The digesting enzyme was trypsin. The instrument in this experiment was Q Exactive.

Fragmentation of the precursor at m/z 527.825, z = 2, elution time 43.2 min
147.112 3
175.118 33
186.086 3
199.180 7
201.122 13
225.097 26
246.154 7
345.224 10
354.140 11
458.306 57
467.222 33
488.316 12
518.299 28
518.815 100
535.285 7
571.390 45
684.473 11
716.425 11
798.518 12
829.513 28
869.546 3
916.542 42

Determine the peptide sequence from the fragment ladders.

Precursor: m/z 527.825; charge: 2+; neutral mass: 1053.635 Da.

y ladder as read from the C-terminus, with water plus a proton (19.018) as the base:
y1 175.118: +156.100 = R
y2 246.154: +71.036 = A
y3 345.224: +99.070 = V
y4 458.306: +113.082 = L/I
y5 571.390: +113.084 = L/I
y6 684.473: +113.083 = L/I
y7 798.518: +114.045 = N
y8 869.546: +71.028 = A
MH+ exceeds the last y ion by 185.10, corresponding to a gap, perhaps A + N, or G + K, or G + Q

Reading, N- to C-terminus: (185.10 Da)ANLLLVAR (unresolved stretches are given as masses). Mass does not tell L from I, so L stands for either.

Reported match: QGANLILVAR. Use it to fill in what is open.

Gap 185.10 -> QG (185.080)
The whole peptide comes to 1053.629 Da, against 1053.635 measured.

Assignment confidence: firm
Fragment matches: 175.118 y1+; 186.086 b2+; 246.154 y2+; 345.224 y3+; 354.140 b4-NH3+; 458.306 y4+; 467.222 b5-NH3+; 518.815 precursor-H2O++; 571.390 y5+; 684.473 y6+; 798.518 y7+; 869.546 y8+